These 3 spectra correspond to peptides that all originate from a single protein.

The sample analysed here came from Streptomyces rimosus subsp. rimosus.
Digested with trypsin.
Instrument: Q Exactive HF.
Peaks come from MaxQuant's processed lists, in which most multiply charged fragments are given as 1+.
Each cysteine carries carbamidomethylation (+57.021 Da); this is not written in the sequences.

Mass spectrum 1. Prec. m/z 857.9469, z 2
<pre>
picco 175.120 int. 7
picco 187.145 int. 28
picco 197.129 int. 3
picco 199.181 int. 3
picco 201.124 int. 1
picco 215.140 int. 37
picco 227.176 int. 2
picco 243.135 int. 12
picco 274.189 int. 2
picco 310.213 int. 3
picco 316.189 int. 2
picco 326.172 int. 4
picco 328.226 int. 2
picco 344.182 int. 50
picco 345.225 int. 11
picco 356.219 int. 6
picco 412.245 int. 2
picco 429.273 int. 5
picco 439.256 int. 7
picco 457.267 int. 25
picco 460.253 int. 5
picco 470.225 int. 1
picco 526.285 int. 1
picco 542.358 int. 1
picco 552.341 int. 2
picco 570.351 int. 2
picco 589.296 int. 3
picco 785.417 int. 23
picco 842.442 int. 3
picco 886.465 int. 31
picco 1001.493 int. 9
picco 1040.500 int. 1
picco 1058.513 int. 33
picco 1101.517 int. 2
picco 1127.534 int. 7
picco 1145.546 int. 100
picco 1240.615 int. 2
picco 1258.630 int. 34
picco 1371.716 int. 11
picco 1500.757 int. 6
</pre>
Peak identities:
175.12,y1
187.15,a2
197.13,b2-18
199.18,int. LI-28
201.12,int. IS
215.14,b2
227.18,int. LI
243.14,int. LE
274.19,y2
316.19,a3
326.17,b3-18
344.18,b3
345.23,y3
356.22,int. LEL
429.27,a4
439.26,b4-18
457.27,b4
460.25,y4
542.36,a5
552.34,b5-18
570.35,b5
589.30,y5
785.42,y7
886.47,y8
1001.49,y9
1040.50,y10-18
1058.51,y10
1127.53,y11-18
1145.55,y11
1240.62,y12-18
1258.63,y12
1371.72,y13
1500.76,y14
Potential peptides:
* TLELISGDTPVEDAVR (99%)

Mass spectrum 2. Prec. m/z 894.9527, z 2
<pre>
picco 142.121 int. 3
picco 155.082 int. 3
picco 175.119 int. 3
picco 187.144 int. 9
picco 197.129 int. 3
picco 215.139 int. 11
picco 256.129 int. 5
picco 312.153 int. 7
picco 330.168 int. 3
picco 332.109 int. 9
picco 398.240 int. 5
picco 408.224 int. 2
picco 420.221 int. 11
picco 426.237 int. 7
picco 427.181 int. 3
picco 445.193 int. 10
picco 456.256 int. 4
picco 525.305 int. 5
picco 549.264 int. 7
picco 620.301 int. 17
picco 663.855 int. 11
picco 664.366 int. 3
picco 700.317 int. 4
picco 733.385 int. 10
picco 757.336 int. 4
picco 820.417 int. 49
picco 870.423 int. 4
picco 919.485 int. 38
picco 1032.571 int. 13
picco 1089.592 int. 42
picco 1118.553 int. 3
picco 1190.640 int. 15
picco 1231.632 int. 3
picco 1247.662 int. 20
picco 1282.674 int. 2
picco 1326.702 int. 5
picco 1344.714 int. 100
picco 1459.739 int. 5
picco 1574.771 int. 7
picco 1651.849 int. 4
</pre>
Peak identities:
155.08,int. PG
175.12,y1
187.14,a2
197.13,b2-18
215.14,b2
256.13,int. PGT
312.15,b3-18
330.17,b3
332.11,int. TDD
420.22,y4
426.24,int. PGTGL
427.18,b4-18
445.19,b4
525.31,int. PGTGLV
549.26,y5
620.30,y6
663.86,y14-18^2
700.32,b7
733.39,y7
757.34,b8
820.42,y8
870.42,b9
919.49,y9
1032.57,y10
1089.59,y11
1190.64,y12
1247.66,y13
1326.70,y14-18
1344.71,y14
1459.74,y15
1574.77,y16
Potential peptides:
* LTDDPGTGLVSLAESTGR (99%)

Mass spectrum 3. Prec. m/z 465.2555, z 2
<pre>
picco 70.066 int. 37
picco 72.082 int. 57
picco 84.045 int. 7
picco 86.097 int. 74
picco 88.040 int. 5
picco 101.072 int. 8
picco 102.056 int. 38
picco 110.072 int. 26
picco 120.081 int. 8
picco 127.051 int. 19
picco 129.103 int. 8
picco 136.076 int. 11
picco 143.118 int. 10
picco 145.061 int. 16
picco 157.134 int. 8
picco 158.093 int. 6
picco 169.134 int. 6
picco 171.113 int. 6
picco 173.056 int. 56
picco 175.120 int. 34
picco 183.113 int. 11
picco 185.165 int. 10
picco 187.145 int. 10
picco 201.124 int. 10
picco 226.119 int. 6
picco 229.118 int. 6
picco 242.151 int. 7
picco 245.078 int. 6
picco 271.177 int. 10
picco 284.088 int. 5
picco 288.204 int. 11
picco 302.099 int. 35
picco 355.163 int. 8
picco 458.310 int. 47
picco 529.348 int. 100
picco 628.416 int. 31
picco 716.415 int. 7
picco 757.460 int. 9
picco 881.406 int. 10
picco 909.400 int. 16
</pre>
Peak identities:
72.08,imm(V)
84.05,imm(E-18)
86.10,imm(L/I)
88.04,imm(D)
102.06,imm(E)
143.12,int. VA-28
145.06,a2
158.09,y1-17
171.11,int. VA
173.06,b2
175.12,y1
201.12,int. EV-28
229.12,int. EV
242.15,int. AGI
245.08,int. DE
271.18,y2-17
284.09,b3-18
288.20,y2
302.10,b3
458.31,y4
529.35,y5
628.42,y6
757.46,y7
Potential peptides:
* GDEVAGIIR (99%)

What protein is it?
Sugar epimerase YhfK (yhfK, A0ABY3Z3Z5).

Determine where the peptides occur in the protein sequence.
GDEVAGIIR (24-32), LTDDPGTGLVSLAESTGR (158-175), TLELISGDTPVEDAVR (200-215).

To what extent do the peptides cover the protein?
They cover 43 of 219 residues (20%).